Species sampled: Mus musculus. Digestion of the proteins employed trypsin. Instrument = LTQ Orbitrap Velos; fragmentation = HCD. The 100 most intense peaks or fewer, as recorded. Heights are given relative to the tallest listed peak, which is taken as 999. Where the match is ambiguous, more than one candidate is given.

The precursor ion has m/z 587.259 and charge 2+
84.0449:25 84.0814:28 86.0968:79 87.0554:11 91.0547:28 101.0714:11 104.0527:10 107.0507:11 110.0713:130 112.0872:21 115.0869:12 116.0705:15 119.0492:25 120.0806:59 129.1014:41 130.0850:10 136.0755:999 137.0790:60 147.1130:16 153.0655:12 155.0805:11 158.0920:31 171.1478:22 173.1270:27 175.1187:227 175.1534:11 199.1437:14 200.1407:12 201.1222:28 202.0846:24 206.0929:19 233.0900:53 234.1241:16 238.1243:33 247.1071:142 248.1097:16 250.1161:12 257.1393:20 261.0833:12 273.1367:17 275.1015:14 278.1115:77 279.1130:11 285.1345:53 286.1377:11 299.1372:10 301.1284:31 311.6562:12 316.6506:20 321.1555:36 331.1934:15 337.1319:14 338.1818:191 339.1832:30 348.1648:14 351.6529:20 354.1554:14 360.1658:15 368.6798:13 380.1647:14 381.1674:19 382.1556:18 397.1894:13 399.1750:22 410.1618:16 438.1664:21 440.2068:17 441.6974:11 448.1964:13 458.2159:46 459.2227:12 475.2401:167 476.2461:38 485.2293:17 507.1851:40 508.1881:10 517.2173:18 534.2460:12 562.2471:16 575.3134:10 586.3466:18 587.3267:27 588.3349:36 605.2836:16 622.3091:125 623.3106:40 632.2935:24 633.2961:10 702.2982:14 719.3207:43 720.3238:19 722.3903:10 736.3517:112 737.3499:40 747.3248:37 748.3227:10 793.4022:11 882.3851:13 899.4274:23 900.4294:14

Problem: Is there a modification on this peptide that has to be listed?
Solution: Yes, it carries cyclisation to pyroglutamate on the N-terminus.

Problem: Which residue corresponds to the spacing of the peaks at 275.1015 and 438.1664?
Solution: The spacing comes out at 163.0649. That corresponds to tyrosine (Y), residue mass 163.0633.

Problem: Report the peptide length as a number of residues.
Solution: A total of 8 residues.

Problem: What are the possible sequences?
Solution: [Gln->pyro-Glu]-QYYNFHYR
How sure: 0.99

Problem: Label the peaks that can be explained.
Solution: y1 +R (175.1187) | y2 +Y (338.1818) | y3 +H (475.2401) | y4 +F (622.3091) | y4++ (311.6562) | y5 +N (736.3517) | y5++ (368.6798) | b2 +[Gln->pyro-Glu]-QY (275.1015) | b3 +Y (438.1664) | y1-NH3 (158.0920) | y2-NH3 (321.1555) | y3-NH3 (458.2159) | y4-NH3 (605.2836) | y5-NH3 (719.3207) | y5-NH3++ (360.1658) | y6-NH3 (882.3851) | y6-NH3++ (441.6974) | b6-NH3++ (410.1618) | a1 (84.0449) | a2 (247.1071) | internal-YN-CO (250.1161) | internal-FH-CO (257.1393) | internal-HY-CO (273.1367) | internal-YN (278.1115) | internal-FH (285.1345) | internal-HY (301.1284) | internal-NFH (399.1750) | internal-FHY (448.1964) | imm. N (87.0554) | imm. Q (101.0714) | imm. H (110.0713) | imm. R-NH3 (112.0872) | imm. F (120.0806) | imm. Y (136.0755) | imm. Y iso1 (137.0790) | a2 iso1 (248.1097) | internal-YN iso1 (279.1130) | internal-FH iso1 (286.1377) | y2 iso1 (339.1832) | y3-NH3 iso1 (459.2227) | y3 iso1 (476.2461) | y4 iso1 (623.3106) | y5-NH3 iso1 (720.3238) | y5 iso1 (737.3499)

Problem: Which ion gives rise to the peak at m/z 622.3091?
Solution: At m/z 622.3091: y4, corresponding to the last 4 residues (FHYR), charge 1+.

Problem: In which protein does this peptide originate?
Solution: Rod cGMP-specific 3',5'-cyclic phosphodiesterase subunit alpha (Pde6a, P27664), residues 22 to 29.

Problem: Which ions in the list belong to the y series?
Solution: y1, y2, y3, y4 and y5.